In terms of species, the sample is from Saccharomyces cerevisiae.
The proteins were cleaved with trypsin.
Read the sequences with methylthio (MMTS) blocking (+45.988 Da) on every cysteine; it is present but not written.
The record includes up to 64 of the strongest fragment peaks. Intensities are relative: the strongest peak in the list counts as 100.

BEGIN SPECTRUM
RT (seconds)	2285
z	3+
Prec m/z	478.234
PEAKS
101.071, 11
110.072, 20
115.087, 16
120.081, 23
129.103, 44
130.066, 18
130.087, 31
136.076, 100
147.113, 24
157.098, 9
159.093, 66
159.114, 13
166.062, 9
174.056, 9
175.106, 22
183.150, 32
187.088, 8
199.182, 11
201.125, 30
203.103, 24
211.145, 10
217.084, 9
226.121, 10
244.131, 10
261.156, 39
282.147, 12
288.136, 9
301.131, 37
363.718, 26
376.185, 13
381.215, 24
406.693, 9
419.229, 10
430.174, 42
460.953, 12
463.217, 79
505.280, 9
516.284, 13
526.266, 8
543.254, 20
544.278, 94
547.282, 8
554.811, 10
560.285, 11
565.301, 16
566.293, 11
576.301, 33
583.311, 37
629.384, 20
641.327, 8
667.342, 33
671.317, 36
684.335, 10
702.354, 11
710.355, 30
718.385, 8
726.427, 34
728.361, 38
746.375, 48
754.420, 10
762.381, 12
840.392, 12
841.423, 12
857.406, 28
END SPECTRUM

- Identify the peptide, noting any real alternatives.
  YHELQWISDNK - very strong

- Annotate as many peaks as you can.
  101.07: Imm-Q
110.07: Imm-H
129.10: y1-H2O
130.09: y1-NH3
136.08: Imm-Y
147.11: y1
159.09: Imm-W
244.13: y2-NH3
261.16: y2
301.13: b2
376.19: y3
430.17: b3
463.22: y4
543.25: b4
576.30: y5
671.32: b5
762.38: y6

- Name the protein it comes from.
  Dipeptidyl aminopeptidase B (DAP2, P18962), residues 86 to 96.

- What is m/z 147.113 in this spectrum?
  The ion at m/z 147.113 is y1, corresponding to the last residue (K), charge 1+.

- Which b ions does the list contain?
  b2, b3, b4 and b5.